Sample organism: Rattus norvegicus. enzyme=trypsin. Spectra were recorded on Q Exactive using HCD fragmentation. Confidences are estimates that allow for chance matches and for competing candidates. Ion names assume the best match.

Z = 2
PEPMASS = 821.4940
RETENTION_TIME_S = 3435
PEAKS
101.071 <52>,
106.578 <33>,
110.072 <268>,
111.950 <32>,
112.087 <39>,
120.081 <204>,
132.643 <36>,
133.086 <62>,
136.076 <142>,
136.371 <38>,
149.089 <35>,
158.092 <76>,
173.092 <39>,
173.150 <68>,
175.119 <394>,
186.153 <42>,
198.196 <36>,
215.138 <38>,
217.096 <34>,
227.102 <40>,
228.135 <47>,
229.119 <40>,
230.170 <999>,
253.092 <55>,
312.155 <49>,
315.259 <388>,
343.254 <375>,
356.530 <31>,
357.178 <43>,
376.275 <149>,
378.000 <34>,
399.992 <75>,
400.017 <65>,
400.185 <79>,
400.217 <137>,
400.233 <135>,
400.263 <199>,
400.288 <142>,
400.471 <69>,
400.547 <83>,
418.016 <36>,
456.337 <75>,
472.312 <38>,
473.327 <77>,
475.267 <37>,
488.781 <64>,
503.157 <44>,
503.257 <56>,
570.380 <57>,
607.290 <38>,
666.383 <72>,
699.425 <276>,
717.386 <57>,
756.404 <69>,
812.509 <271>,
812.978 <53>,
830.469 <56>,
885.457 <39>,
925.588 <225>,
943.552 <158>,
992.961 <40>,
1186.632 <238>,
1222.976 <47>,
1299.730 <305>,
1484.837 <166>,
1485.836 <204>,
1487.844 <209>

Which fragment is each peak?
Q immonium	101.07
R-NH3 immonium	112.09
y1-NH3	158.09
y1	175.12
whole tag	230.17
a1	315.26
b1	343.25
internal-INE	357.18
b2	456.34
y4	503.26
b3	570.38
b4	699.43
y6	717.39
b5	812.51
prec-NH3²⁺	812.98
y7	830.47
b6	925.59
y8	943.55
y10	1186.63
y11	1299.73

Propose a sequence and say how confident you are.
(+229.16)-IINELILTAQER
P(correct): 99%
Could also be: none found

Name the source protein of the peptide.
Far upstream element binding protein 3 (Fubp3, G3V829), residues 316 to 327.

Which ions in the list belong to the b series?
b1, b2, b3, b4, b5 and b6.